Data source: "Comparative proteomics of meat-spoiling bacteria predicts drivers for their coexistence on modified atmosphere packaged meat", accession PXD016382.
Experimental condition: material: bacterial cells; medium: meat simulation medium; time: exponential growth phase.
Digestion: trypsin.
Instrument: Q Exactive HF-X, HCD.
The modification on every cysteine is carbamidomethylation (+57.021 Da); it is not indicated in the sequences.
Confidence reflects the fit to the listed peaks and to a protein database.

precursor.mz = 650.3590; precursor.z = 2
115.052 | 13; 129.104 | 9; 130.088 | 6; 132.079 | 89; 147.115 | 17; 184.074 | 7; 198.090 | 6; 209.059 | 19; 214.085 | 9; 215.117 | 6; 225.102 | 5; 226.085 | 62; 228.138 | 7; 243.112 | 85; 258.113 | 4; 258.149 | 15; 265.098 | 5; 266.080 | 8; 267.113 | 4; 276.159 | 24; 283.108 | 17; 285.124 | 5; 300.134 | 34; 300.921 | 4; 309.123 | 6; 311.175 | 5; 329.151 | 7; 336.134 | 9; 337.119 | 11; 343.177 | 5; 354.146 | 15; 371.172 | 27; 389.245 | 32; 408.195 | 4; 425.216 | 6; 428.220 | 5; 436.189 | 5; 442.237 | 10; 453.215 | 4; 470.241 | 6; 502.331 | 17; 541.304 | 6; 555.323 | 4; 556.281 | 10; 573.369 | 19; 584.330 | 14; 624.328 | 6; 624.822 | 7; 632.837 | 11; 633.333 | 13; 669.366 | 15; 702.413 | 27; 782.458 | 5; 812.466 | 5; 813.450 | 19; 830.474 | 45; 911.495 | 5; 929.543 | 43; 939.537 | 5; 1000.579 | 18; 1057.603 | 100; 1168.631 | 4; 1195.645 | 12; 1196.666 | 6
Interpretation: NQGAVQEAIIEK, probability 99%
PTMs: none
Theoretical neutral mass: 1298.6830 Da
Intensity explained: 69%
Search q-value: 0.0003
Source protein: Signal recognition particle receptor FtsY (ftsY, A0A4R9CH62)
Protein's organism: Carnobacterium divergens
Measured neutral mass: 1298.703 Da
Annotated peaks:
115.052 | 13 unassigned; 129.104 | 9 y1-H2O; 130.088 | 6 y1-NH3; 132.079 | 89 unassigned; 147.115 | 17 y1; 184.074 | 7 unassigned; 198.090 | 6 unassigned; 209.059 | 19 unassigned; 214.085 | 9 unassigned; 215.117 | 6 a2; 225.102 | 5 b2-H2O; 226.085 | 62 b2-NH3; 228.138 | 7 int. VQ; 243.112 | 85 b2; 258.113 | 4 int. QE; 258.149 | 15 y2-H2O; 265.098 | 5 unassigned; 266.080 | 8 unassigned; 267.113 | 4 unassigned; 276.159 | 24 y2; 283.108 | 17 b3-NH3; 285.124 | 5 unassigned; 300.134 | 34 b3; 300.921 | 4 unassigned; 309.123 | 6 unassigned; 311.175 | 5 unassigned; 329.151 | 7 int. QEA; 336.134 | 9 unassigned; 337.119 | 11 unassigned; 343.177 | 5 a4; 354.146 | 15 b4-NH3; 371.172 | 27 b4; 389.245 | 32 y3; 408.195 | 4 unassigned; 425.216 | 6 unassigned; 428.220 | 5 int. AVQE; 436.189 | 5 unassigned; 442.237 | 10 int. QEAI; 453.215 | 4 b5-NH3; 470.241 | 6 b5; 502.331 | 17 y4; 541.304 | 6 unassigned; 555.323 | 4 unassigned; 556.281 | 10 unassigned; 573.369 | 19 y5; 584.330 | 14 y11-H2O²⁺; 624.328 | 6 unassigned; 624.822 | 7 unassigned; 632.837 | 11 unassigned; 633.333 | 13 unassigned; 669.366 | 15 unassigned; 702.413 | 27 y6; 782.458 | 5 unassigned; 812.466 | 5 y7-H2O; 813.450 | 19 y7-NH3; 830.474 | 45 y7; 911.495 | 5 unassigned; 929.543 | 43 y8; 939.537 | 5 unassigned; 1000.579 | 18 y9; 1057.603 | 100 y10; 1168.631 | 4 y11-NH3; 1195.645 | 12 unassigned; 1196.666 | 6 unassigned